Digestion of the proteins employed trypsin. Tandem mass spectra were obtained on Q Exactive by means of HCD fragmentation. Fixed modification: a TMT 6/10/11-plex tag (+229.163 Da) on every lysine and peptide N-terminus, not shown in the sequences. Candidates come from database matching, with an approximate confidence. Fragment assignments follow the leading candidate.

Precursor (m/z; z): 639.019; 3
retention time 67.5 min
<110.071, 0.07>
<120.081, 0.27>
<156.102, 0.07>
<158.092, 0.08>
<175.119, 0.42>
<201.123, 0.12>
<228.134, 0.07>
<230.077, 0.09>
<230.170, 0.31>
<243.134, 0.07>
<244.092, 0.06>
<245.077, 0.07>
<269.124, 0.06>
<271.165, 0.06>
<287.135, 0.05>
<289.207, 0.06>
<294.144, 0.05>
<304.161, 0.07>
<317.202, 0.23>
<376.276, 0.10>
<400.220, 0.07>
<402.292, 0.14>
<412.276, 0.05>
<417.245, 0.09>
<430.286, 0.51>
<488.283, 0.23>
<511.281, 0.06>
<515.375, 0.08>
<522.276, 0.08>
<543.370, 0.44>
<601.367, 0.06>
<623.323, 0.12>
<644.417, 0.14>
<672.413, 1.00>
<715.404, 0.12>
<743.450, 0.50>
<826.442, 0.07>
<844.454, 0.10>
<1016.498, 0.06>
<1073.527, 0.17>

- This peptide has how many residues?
  Residue count: 16.

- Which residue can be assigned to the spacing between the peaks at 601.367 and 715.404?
  The residue matching the gap of 114.037 is asparagine (N), residue mass 114.043.

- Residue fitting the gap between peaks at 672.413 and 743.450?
  Gap of 71.037 observed, consistent with residue mass 71.037 for alanine (A).

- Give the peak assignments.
  * 175.119 = y1
* 304.161 = y2
* 417.245 = y3
* 488.283 = y4
* 601.367 = y5
* 715.404 = y6
* 844.454 = y7
* 1016.498 = y9
* 1073.527 = y10
* 317.202 = b1
* 430.286 = b2
* 543.370 = b3
* 672.413 = b4
* 743.450 = b5
* 158.092 = y1-NH3
* 287.135 = y2-NH3
* 400.220 = y3-NH3
* 826.442 = y7-H2O
* 412.276 = b2-H2O
* 289.207 = a1
* 402.292 = a2
* 515.375 = a3
* 644.417 = a4
* 228.134 = int NL
* 230.077 = int GGD
* 243.134 = int LE
* 244.092 = int EN
* 245.077 = int DE
* 230.170 = cleaved tag

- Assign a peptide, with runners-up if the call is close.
  SILEAVGGDENLALER, 99%

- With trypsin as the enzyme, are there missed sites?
  No, none.

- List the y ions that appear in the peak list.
  y1, y2, y3, y4, y5, y6, y7, y9 and y10.